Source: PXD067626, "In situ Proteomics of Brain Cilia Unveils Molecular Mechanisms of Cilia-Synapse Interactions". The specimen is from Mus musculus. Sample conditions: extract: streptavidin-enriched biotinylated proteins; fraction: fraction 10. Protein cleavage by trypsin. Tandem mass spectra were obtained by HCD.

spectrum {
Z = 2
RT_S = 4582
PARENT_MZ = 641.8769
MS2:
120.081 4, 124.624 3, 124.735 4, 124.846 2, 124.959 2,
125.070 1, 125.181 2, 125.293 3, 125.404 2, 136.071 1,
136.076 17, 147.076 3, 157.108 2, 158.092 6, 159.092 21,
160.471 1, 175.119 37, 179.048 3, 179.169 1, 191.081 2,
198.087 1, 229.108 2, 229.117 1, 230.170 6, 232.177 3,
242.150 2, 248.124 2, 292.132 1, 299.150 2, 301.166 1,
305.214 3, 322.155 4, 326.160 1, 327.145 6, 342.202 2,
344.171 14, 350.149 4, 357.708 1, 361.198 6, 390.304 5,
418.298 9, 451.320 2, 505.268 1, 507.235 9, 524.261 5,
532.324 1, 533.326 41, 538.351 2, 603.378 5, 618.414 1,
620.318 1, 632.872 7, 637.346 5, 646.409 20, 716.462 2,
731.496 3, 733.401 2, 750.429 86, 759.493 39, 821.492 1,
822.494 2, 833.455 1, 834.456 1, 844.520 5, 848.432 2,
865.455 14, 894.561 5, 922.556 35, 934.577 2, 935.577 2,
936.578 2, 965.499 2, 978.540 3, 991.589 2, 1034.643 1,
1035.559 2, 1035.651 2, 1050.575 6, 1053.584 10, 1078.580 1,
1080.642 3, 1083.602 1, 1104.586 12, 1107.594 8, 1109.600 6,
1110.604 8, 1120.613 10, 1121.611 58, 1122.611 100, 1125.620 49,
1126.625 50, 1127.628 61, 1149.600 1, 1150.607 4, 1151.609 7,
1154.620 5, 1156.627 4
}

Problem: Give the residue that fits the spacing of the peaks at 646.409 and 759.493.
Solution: A gap of 113.084 fits leucine or isoleucine (L/I), residue mass 113.084.

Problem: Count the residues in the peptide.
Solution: 7 residues.

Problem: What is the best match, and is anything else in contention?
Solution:
1) (+304.21)-IDLLYWR [0.99]

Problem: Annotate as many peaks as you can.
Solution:
y(1) 175.119
y(2) 361.198
y(3) 524.261
y(4) 637.346
y(5) 750.429
y(6) 865.455
b(1) 418.298
b(2) 533.326
b(3) 646.409
b(4) 759.493
b(5) 922.556
y(1)-18 157.108
y(1)-17 158.092
y(2)-17 344.171
y(3)-17 507.235
y(4)-17 620.318
y(5)-17 733.401
y(6)-17 848.432
a(1) 390.304
a(3) 618.414
a(4) 731.496
a(5) 894.561
p-18^2+ 632.872
internal DL 229.117
internal YW-28 322.155
internal DLL 342.202
internal YW 350.149
internal DLLY 505.268
imm. Y 136.076
imm. W 159.092
cleaved tag 305.214

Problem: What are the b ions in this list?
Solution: b1, b2, b3, b4 and b5.